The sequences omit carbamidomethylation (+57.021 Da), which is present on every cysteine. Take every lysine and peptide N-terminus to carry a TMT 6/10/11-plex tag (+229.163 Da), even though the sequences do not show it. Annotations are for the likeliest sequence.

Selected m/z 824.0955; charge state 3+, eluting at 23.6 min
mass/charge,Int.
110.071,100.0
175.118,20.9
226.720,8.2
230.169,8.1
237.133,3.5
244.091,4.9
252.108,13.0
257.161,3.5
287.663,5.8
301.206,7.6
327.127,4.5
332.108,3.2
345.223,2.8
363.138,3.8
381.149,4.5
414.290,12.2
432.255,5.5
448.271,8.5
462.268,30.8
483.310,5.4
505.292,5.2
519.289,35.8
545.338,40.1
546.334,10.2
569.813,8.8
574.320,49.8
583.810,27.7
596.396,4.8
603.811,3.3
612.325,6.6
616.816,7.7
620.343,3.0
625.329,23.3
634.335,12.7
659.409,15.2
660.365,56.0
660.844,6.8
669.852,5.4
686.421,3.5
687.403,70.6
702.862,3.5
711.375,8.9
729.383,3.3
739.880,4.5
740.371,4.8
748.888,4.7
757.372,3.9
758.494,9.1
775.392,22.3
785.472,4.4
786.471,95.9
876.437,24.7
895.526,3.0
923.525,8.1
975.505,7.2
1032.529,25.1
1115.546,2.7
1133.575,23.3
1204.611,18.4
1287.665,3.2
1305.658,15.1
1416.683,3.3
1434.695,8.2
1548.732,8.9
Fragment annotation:
175.118	y1
345.223	y3
432.255	y4
545.338	y5
660.365	y6
301.206	b1
414.290	b2
574.320	b3
687.403	b4
786.471	b5
923.525	b6
462.268	b6^2+
519.289	b7^2+
583.810	b8^2+
634.335	b9^2+
669.852	b10^2+
748.888	b12^2+
257.161	y2-NH3
1416.683	y14-NH3
625.329	b9-H2O^2+
660.844	b10-H2O^2+
711.375	b11-H2O^2+
739.880	b12-H2O^2+
740.371	b12-NH3^2+
659.409	a4
895.526	a6
237.133	VH internal
244.091	NE internal
252.108	HN internal
363.138	HNE-H2O internal
381.149	HNE internal
110.071	immonium H
230.169	cleaved tag
546.334	y5 isotope
Putative peptide: AICIVHNETATGVTNDISAVR (confident, 99%)
PTMs: only the fixed ones
Monoisotopic mass: 2469.2849 Da
Precursor mass error: -8.2 ppm
Explained intensity: 73%
Backbone bonds with an ion: 16 of 20
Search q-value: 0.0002
Observed mass: 2469.265 Da
Stretches of unproven order: T11-G12, V13-N15, A19-V20

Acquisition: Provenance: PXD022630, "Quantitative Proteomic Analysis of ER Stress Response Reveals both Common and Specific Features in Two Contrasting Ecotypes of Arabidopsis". Biological source: Arabidopsis thaliana. The sample: material: whole seedlings. The peptides result from digestion with trypsin. Peptides were fragmented with HCD and the spectra were recorded on Q Exactive.